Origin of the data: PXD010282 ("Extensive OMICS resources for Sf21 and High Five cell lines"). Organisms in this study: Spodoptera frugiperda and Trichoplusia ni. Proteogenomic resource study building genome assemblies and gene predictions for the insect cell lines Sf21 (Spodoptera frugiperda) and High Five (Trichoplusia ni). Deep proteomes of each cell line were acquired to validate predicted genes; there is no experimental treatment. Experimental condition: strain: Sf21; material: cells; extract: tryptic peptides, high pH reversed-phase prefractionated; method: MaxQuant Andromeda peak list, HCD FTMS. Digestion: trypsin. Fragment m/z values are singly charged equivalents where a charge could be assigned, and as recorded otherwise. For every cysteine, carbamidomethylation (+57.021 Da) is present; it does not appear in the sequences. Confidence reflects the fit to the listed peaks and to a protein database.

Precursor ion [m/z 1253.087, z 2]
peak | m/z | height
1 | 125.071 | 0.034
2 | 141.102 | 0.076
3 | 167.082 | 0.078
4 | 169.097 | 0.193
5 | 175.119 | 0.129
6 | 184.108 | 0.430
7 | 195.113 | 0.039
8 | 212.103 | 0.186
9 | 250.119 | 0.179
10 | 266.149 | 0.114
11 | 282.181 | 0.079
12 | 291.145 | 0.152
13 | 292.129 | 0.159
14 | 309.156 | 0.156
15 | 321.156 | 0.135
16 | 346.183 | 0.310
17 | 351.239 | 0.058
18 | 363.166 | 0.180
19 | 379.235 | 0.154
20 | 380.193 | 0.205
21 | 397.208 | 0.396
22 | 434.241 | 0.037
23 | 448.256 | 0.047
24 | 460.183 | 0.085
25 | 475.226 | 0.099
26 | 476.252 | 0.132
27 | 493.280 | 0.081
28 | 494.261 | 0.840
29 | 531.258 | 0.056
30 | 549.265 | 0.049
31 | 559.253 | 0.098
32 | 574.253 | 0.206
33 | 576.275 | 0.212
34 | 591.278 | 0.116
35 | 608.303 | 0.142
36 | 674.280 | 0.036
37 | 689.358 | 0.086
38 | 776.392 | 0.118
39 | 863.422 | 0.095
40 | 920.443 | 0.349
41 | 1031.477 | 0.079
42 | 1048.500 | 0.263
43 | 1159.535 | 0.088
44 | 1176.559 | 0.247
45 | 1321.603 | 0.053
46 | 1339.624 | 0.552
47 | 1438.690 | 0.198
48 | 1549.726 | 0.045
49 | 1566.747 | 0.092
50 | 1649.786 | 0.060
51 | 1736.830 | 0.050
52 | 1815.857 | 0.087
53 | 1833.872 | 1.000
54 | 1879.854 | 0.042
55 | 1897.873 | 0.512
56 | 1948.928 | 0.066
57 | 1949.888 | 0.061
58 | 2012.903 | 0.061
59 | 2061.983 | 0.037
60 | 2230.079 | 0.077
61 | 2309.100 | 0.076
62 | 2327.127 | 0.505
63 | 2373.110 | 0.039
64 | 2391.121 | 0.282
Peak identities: y1 = 175.119, y3 = 346.183, y4 = 475.226, y5 = 576.275, y6 = 689.358, y7 = 776.392, y8 = 863.422, y9 = 920.443, y10 = 1048.500, y11 = 1176.559, y12 = 1339.624, y13 = 1438.690, y14 = 1566.747, y17 = 1897.873, y18 = 2012.903, y22 = 2391.121, b2 = 212.103, b3 = 309.156, b4 = 380.193, b5 = 493.280, b6 = 608.303, y5-NH3 = 559.253, y10-NH3 = 1031.477, y11-NH3 = 1159.535, y12-H2O = 1321.603, y14-NH3 = 1549.726, y15-CH4SO = 1649.786, y16-CH4SO = 1736.830, y17-CH4SO = 1833.872, y17-H2O = 1879.854, y19-CH4SO = 2061.983, y21-CH4SO = 2230.079, y22-CH4SO = 2327.127, y22-H2O = 2373.110, b3-H2O = 291.145, b3-NH3 = 292.129, b4-NH3 = 363.166, b5-NH3 = 476.252, b6-NH3 = 591.278, a2 = 184.108, internal PA-CO = 141.102, internal PA = 169.097, internal PP = 195.113, internal PPA = 266.149, internal PAL = 282.181, internal PPAL = 379.235, internal PALD = 397.208, internal PSM[Oxidation]Q = 460.183, internal PPALD = 494.261
Call: NPPALDPSM[Oxidation]QVYQQGSSLTEGNR, very strong, 99%
Explained intensity: 89% | Cleavages seen: 19 of 22 | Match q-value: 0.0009 | Protein match: Eukaryotic translation initiation factor 5 (LOC118267830, A0A9R0DP28) | Taxon: Spodoptera frugiperda | Residues the ladder does not order: P7-M9, G21-N22